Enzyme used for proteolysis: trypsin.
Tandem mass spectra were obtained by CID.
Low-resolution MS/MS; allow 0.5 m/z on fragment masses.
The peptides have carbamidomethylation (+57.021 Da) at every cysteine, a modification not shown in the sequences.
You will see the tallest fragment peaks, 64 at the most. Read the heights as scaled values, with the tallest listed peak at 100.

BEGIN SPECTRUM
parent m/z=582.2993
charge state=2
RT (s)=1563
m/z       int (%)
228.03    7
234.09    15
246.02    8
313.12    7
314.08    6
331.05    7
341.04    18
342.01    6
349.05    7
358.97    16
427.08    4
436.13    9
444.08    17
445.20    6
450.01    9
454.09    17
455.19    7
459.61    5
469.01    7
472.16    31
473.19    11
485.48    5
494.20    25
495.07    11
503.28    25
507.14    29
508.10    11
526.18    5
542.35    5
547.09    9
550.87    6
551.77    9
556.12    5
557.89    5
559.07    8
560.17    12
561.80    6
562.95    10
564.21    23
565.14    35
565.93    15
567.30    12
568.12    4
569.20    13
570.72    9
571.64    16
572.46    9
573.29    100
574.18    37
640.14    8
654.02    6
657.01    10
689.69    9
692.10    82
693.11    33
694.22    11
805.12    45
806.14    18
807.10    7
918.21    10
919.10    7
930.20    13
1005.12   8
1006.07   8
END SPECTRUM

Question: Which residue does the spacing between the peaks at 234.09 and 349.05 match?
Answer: A difference of 114.96 is observed; it matches aspartate (D), residue mass 115.03.

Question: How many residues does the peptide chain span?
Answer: 12 residues long.

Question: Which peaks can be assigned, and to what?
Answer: y2+ (234.09) | y3+ (349.05) | y4+ (450.01) | y5+ (507.14) | y7+ (692.10) | y8+ (805.12) | y9+ (918.21) | y9++ (459.61) | y10+ (1005.12) | y10++ (503.28) | b3+ (246.02) | b4+ (358.97) | b5+ (472.16) | b7+ (657.01) | b10+ (930.20) | y6-H2O+ (560.17) | b3-H2O+ (228.03) | b4-H2O+ (341.04) | b5-H2O+ (454.09) | b6-NH3+ (569.20) | b7-NH3+ (640.14) | a5+ (444.08) | p-H2O++ (573.29) | b5-H2O+ isotope (455.19) | b5+ isotope (473.19) | y5+ isotope (508.10) | y7+ isotope (693.11) | y8+ isotope (806.14) | y9+ isotope (919.10)

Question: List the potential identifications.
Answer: TGSLINAGTDSK (almost certain)

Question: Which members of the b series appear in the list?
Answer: b3, b4, b5, b7 and b10.

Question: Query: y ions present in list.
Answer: y2, y3, y4, y5, y7, y8, y9 and y10.